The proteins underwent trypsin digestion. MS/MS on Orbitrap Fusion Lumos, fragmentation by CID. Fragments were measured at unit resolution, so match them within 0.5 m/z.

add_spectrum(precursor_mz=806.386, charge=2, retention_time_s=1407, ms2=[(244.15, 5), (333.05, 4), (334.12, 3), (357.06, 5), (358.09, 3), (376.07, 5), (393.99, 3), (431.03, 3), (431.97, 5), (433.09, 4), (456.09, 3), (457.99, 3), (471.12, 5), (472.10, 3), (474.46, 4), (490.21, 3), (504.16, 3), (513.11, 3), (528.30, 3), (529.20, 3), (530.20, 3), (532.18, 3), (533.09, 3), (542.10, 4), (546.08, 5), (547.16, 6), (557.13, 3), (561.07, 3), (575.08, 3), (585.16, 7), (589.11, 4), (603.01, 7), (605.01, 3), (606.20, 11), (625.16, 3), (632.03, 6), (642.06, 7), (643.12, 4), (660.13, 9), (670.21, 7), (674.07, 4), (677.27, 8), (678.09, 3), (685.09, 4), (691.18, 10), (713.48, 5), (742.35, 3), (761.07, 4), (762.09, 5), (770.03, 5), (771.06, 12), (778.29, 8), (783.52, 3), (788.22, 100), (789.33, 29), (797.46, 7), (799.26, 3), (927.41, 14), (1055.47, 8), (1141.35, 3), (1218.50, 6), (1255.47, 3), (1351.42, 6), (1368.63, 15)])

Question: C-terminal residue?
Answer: That is lysine (K).

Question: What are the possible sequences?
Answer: YTEYQQEQANLPK - 99%

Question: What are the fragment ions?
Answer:
ion	m/z
y2+	244.15
y3+	357.06
b3-H2O+	376.07
b3+	393.99
y4+	471.12
y9++	528.30
y5+	542.10
b4+	557.13
y6+	670.21
b5+	685.09
y7+	799.26
y8+	927.41
y9+	1055.47
b9+	1141.35
y10+	1218.50
b10+	1255.47
b11-NH3+	1351.42
b11+	1368.63

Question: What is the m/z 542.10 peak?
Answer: m/z 542.10 represents y5+, namely the last 5 residues (ANLPK), charge 1+.

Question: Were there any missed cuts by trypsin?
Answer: Zero.

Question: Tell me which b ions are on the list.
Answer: b3, b4, b5, b9, b10 and b11.